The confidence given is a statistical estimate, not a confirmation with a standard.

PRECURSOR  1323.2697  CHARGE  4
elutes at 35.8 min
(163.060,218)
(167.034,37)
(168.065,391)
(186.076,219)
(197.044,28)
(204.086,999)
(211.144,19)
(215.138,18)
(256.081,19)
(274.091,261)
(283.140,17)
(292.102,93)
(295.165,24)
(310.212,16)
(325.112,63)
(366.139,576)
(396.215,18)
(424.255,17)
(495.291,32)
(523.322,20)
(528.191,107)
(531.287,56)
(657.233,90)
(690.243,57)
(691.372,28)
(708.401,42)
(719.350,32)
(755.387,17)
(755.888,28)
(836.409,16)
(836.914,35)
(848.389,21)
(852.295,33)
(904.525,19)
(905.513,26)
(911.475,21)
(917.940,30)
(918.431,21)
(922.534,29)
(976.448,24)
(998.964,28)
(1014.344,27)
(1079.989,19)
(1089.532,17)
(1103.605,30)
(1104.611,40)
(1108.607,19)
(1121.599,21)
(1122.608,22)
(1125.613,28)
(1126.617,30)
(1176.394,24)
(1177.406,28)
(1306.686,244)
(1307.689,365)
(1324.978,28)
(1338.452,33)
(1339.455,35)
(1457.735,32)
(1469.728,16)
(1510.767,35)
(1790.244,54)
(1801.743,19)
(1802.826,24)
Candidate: unknown
Observed mass: 5289.050 Da

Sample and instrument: Digested with trypsin. The method of fragmentation was HCD.